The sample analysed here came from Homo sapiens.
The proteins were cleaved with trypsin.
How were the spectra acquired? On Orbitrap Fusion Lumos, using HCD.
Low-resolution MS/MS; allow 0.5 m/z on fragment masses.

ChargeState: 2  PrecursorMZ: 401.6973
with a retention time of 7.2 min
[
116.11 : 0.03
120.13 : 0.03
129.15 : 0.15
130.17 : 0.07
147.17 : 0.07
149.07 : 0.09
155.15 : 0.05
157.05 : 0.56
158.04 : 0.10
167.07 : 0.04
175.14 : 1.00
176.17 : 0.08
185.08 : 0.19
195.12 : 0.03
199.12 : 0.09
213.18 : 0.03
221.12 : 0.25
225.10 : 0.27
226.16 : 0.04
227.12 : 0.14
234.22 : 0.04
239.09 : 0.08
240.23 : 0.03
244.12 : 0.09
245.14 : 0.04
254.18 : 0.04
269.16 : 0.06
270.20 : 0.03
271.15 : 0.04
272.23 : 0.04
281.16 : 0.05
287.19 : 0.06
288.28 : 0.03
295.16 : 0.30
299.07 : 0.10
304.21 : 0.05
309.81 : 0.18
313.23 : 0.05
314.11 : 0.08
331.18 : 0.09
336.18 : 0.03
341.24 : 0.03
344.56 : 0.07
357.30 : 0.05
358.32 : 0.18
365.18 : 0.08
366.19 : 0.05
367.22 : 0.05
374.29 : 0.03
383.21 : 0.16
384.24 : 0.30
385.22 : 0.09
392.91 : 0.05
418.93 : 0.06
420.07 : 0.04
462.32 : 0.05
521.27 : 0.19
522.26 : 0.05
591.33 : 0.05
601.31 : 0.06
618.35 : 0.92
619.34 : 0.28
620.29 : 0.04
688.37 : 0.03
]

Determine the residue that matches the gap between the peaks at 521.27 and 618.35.
A gap of 97.08 fits proline (P), residue mass 97.05.

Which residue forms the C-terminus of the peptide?
Arginine, written R.

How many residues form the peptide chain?
A total of 8 residues.

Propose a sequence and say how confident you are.
#1 SPPGVCSR | 98%

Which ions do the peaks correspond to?
a2 157.05
b2-H2O 167.07
y1 175.14
b2 185.08
y2-H2O 244.12
a3 254.18
y6++ 309.81
y7++ 358.32
y3 365.18
y5 521.27
y5 iso1 522.26
y6-NH3 601.31
y6 618.35
y6 iso1 619.34

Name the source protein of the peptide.
Alpha-2-antiplasmin (SERPINF2, P08697), residues 65 to 72.